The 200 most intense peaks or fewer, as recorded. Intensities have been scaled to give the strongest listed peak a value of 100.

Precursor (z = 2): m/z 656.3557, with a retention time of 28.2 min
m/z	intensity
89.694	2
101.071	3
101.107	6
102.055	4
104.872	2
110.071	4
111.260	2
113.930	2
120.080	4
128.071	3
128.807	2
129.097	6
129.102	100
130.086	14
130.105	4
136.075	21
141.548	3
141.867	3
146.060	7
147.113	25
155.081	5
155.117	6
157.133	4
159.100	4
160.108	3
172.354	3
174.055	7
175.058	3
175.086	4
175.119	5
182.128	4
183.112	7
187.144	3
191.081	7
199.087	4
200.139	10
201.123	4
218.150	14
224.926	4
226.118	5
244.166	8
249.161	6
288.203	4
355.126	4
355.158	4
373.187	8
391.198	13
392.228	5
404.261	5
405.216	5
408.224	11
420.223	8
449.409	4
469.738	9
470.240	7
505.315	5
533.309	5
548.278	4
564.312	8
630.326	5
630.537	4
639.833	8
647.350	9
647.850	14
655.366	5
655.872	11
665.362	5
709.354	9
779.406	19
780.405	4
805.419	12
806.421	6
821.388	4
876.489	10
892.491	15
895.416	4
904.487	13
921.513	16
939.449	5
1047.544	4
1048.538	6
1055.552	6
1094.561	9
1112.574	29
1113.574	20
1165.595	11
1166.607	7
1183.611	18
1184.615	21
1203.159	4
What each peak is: y1 147.113 | y2 218.150 | y3 408.224 | y5 564.312 | y6 665.362 | y7 779.406 | y8 892.491 | y9 1055.552 | y10 1112.574 | y11 1183.611 | b2 200.139 | b4 420.223 | b5 533.309 | b6 647.350 | b8 805.419 | b9 904.487 | b10 1094.561 | b11 1165.595 | y1-H2O 129.102 | y1-NH3 130.086 | y2-NH3 201.123 | y3-NH3 391.198 | y10-NH3^2+ 548.278 | b2-H2O 182.128 | b2-NH3 183.112 | b6-NH3 630.326 | a1 101.107 | a4 392.228 | a5 505.315 | a9 876.489 | internal AGYL 405.216 | Imm-Y 136.075 | y1-H2O isotope 130.105 | y7 isotope 780.405 | b8 isotope 806.421 | y10 isotope 1113.574 | b11 isotope 1166.607 | y11 isotope 1184.615
Peptide: KAGYLNTGVW(kyn)AK
Confidence in the match: fairly high
Modifications: oxidation to kynurenine on W10
Molecular formula: C60H94N16O17
Error: -1.1 ppm
Explained intensity: 65%
Bond coverage: 11 of 11
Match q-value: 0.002
Protein match: Phosphoserine aminotransferase (serC, A0A2D3L5L3)
Protein positions: 90-101
Observed mass: 1310.697 Da
Order taken from the database: none

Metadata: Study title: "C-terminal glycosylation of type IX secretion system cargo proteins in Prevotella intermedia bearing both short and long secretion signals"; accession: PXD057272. Material from Prevotella intermedia ATCC 25611 = DSM 20706 was analysed. Recorded for this sample: strain: ATCC 25611; medium: brain-heart infusion and tryptic soy broth with hemin, vitamin K and cysteine; time: 24 h growth. The protein sample was treated with trypsin for digestion. These spectra were measured on Orbitrap Fusion Lumos.